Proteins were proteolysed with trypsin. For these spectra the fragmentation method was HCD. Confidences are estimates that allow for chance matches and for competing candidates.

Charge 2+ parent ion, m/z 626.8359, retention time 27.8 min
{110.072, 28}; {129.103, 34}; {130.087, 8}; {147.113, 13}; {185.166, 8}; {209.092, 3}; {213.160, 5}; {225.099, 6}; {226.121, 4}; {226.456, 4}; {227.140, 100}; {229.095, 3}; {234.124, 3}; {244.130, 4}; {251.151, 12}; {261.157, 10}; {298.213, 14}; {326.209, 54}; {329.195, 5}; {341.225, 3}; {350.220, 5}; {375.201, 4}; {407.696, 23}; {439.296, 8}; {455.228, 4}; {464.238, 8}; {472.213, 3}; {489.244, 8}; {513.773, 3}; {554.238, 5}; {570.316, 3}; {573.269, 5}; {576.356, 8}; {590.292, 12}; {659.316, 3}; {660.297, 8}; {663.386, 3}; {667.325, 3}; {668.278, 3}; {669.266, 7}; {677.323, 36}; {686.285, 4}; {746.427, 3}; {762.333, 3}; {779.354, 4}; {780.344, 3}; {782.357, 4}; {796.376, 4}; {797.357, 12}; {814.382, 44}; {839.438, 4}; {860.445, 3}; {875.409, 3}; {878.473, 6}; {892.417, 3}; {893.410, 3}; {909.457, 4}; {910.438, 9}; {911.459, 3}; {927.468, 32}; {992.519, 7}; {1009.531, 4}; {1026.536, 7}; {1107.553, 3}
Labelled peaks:
110.072,Imm-H
129.103,y1-H2O
130.087,y1-NH3
147.113,y1
185.166,int LV-CO
213.160,int LV
225.099,int HS
227.140,b2
229.095,int NN
244.130,y2-NH3
251.151,int LH
261.157,y2
298.213,a3
326.209,b3
350.220,int VLH
375.201,y3
407.696,y7++
439.296,b4
455.228,y8-H2O++
464.238,y8++
472.213,y4-NH3
489.244,y4
513.773,y9++
570.316,y10++
573.269,y5-NH3
576.356,b5
590.292,y5
659.316,y6-H2O
660.297,y6-NH3
663.386,b6
677.323,y6
746.427,b7-H2O
796.376,y7-H2O
797.357,y7-NH3
814.382,y7
878.473,b8
909.457,y8-H2O
910.438,y8-NH3
927.468,y8
992.519,b9
1026.536,y9
Peptide: [+42.0106]-ALVLHSTNNNK
Certainty: near certain
PTMs: acetylation on the N-terminus
Elemental formula: C53H89N17O18
Theoretical neutral mass: 1251.6571 Da
Error: +0.1 ppm
Explained intensity: 87%
Cleavages seen: 10 of 10
Residues the ladder does not order: none